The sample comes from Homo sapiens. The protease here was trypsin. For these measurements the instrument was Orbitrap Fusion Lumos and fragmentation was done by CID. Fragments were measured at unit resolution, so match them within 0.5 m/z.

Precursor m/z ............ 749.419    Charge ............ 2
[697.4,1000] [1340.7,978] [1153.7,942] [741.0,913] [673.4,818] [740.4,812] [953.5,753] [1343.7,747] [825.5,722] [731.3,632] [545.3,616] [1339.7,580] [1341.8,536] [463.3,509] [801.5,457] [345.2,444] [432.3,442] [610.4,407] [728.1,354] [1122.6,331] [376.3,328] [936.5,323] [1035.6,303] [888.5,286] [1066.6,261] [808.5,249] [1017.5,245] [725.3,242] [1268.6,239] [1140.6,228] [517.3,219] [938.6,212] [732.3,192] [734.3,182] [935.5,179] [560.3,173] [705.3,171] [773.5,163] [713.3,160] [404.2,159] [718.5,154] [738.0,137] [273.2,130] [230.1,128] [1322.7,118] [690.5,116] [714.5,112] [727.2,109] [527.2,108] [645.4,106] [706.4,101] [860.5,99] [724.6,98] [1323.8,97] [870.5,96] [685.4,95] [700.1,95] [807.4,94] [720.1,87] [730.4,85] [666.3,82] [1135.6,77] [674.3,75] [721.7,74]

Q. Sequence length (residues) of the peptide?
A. Number of residues: 9.

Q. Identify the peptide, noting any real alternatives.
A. (tmt)-DSIQQSFSK(tmt)
Assignment confidence: confident, 99%
Also possible: none close

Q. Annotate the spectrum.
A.
376.3,y1
463.3,y2
610.4,y3
697.4,y4
825.5,y5
953.5,y6
1066.6,y7
1153.7,y8
345.2,b1
432.3,b2
545.3,b3
673.4,b4
801.5,b5
888.5,b6
1035.6,b7
1122.6,b8
808.5,y5-NH3
935.5,y6-H2O
1135.6,y8-H2O
870.5,b6-H2O
1017.5,b7-H2O
404.2,a2
517.3,a3
645.4,a4
860.5,a6
740.4,prec-H2O++
674.3,b4 M+1